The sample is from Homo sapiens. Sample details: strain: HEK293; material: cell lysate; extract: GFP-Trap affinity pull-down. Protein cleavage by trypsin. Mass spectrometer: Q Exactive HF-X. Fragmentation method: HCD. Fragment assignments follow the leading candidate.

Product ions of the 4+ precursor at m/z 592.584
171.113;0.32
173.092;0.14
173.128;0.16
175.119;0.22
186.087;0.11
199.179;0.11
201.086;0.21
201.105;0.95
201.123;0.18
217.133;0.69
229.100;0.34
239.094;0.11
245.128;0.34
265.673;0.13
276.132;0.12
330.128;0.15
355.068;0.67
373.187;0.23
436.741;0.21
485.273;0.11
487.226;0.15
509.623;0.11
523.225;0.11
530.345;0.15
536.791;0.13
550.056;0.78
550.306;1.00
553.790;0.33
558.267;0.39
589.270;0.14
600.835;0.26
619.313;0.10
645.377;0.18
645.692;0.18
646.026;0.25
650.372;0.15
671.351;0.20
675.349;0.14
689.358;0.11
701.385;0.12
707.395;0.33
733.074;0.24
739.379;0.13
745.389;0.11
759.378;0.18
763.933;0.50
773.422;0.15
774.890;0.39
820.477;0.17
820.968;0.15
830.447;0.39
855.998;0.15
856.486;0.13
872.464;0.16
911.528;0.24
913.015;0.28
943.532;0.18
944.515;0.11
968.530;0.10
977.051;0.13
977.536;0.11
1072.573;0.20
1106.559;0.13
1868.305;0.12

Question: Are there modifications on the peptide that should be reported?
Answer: No, there is none to report.

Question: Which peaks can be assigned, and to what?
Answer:
  530.35 y4
  265.67 y4^2
  773.42 y7 +GAD
  830.45 y8 +G
  943.53 y9 +L
  1072.57 y10 +E
  536.79 y10^2
  600.84 y11^2 +K
  650.37 y12^2 +V
  707.40 y13^2 +N
  763.93 y14^2 +L
  509.62 y14^3
  820.48 y15^2 +I
  856.00 y16^2 +A
  913.02 y17^2 +N
  977.05 y18^2 +Q
  733.07 y20^3 +PF
  550.06 y20^4
  171.11 b2 +AV
  968.53 y18-17^2
  186.09 internal GGA
  373.19 internal PFQ
  487.23 internal PFQN
  558.27 internal PFQNA
  671.35 internal PFQNAI
  550.31 y20^4 iso1

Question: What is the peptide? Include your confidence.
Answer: AVPFQNAILNVKELGGADNIRK
Certainty: very high, 99%